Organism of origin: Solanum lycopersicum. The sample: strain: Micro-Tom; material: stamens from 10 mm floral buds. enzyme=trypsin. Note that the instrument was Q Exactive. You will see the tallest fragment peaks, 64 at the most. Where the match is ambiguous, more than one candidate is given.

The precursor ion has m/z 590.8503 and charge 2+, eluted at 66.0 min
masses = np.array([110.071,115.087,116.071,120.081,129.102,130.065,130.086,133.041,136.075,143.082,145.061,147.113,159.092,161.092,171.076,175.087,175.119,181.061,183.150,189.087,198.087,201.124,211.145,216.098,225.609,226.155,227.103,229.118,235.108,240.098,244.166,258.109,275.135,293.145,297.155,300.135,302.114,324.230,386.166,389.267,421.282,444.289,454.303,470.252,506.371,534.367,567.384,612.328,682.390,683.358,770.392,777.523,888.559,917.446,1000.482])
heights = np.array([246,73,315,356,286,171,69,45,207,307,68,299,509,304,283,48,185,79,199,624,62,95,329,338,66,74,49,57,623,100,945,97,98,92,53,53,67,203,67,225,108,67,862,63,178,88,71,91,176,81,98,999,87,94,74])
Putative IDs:
1) STSQPLLPLPK: 99%
Cleavages seen: 6 of 10
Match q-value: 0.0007
Order taken from the database: S1-T2, S3-Q4, P5-L6, P8-L9
What each peak is: 129.102 -> y1-18, 130.086 -> y1-17, 147.113 -> y1, 161.092 -> a2, 171.076 -> b2-18, 183.150 -> int. PL-28, 189.087 -> b2, 198.087 -> int. SQ-18, 211.145 -> int. PL, 216.098 -> int. SQ, 226.155 -> y2-18, 244.166 -> y2, 258.109 -> b3-18, 324.230 -> int. PLL, 386.166 -> b4-18, 389.267 -> y7^2+, 421.282 -> int. PLLP, 454.303 -> y4, 534.367 -> int. PLLPL, 567.384 -> y5, 777.523 -> y7, 888.559 -> y8-17